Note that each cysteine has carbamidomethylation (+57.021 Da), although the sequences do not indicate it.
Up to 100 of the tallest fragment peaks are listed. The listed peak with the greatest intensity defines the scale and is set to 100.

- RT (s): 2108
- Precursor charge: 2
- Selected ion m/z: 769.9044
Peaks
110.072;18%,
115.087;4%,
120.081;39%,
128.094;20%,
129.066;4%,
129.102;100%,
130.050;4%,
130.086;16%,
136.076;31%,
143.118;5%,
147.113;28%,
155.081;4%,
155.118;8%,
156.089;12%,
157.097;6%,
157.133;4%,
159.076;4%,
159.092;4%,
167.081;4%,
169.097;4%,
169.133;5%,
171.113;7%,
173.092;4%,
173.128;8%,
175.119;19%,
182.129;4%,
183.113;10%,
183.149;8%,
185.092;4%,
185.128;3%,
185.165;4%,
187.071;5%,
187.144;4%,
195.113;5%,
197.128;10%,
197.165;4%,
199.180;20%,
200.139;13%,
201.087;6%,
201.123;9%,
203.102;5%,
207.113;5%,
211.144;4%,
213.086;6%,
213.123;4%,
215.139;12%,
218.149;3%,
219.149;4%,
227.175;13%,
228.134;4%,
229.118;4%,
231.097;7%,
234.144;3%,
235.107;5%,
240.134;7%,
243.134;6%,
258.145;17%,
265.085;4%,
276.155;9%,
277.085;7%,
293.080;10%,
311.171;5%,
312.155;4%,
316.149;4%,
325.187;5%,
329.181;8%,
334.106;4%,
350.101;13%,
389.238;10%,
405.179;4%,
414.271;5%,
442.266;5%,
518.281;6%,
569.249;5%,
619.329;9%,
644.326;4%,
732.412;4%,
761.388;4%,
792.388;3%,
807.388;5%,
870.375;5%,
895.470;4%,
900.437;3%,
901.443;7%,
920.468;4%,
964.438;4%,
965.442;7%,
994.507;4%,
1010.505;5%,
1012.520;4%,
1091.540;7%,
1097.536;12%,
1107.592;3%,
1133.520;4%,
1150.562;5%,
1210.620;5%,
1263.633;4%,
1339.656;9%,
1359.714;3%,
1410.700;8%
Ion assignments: 147.113 y(1); 276.155 y(2); 389.238 y(3); 518.281 y(4); 619.329 y(5); 732.412 y(6); 895.470 y(7); 1010.505 y(8); 1097.536 y(9); 1210.620 y(10); 1339.656 y(11); 1410.700 y(12); 200.139 b(2); 329.181 b(3); 442.266 b(4); 644.326 b(6); 807.388 b(7); 920.468 b(8); 1150.562 b(10); 129.102 y(1)-H2O; 130.086 y(1)-NH3; 258.145 y(2)-H2O; 182.129 b(2)-H2O; 183.113 b(2)-NH3; 311.171 b(3)-H2O; 312.155 b(3)-NH3; 414.271 a(4); 761.388 parent-NH3^2+; 316.149 internal LSD; 136.076 immonium Y
Candidates, best first:
  KAELSDYITELEK (very strong)
Mods: none
Formula: C68H111N15O25
Mass error: +4.3 ppm
Matched intensity: 43%
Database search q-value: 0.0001
Taxon: Roseburia intestinalis
Residues the ladder does not order: none

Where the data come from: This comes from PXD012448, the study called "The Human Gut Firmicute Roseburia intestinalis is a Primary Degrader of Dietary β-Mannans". Sample origin: Roseburia intestinalis L1-82. Conditions of this sample: strain: L1-82; genome: PRJNA30005; medium: YCFA with 0.5% glucose; time: mid-exponential phase. Proteolysis: trypsin. Which instrument and fragmentation? Q Exactive and HCD.